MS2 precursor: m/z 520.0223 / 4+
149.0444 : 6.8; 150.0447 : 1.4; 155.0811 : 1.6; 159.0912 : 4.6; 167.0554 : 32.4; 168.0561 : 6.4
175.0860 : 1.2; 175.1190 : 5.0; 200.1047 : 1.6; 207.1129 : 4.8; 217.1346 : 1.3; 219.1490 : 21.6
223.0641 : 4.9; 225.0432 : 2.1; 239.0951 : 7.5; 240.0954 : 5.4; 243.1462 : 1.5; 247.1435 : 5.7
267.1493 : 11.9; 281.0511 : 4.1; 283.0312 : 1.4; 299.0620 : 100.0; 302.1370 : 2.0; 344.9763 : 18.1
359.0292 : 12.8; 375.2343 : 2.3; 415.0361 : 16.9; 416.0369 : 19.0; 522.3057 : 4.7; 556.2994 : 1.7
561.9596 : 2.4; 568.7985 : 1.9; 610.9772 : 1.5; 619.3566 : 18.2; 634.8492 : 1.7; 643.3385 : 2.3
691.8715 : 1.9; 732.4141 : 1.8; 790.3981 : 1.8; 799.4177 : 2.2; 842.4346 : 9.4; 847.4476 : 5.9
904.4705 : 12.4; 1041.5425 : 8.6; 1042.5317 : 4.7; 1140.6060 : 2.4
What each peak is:
m/z 175.1190: y1
m/z 219.1490: a2
m/z 247.1435: b2
m/z 302.1370: internal SDV
m/z 375.2343: y3
m/z 522.3057: y4
m/z 561.9596: y15³⁺
m/z 610.9772: y16³⁺
m/z 619.3566: y5
m/z 634.8492: y11²⁺
m/z 691.8715: y12²⁺
m/z 790.3981: y14-NH3²⁺
m/z 842.4346: y15²⁺
m/z 847.4476: y7
m/z 904.4705: y8
m/z 1140.6060: y10
Sequence: VFFSDVNKVHGPMPFSLR
ID confidence: confident, 99%
Competing matches: nothing close
Modifications: none
Molecular formula: C97H145N25O24S
Theoretical neutral mass: 2076.0615 Da
Mass error: -0.7 ppm
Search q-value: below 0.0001
Precursor neutral mass: 2076.060 Da
Residues whose order the peaks leave open: V1-F2, S4-V6, V9-H10, P12-M13, S16-L17

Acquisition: The sample was obtained from Caenorhabditis elegans. Experimental condition: material: whole animals, neuronal proteins labelled by TurboID; genotype: pan-neuronal pkc-1(A160E) gain of function; pan-neuronal TurboID; time: young adult; extract: streptavidin-enriched proteins, total peptides. Protein cleavage by trypsin. The measurements used Q Exactive HF as the mass spectrometer and HCD for fragmentation.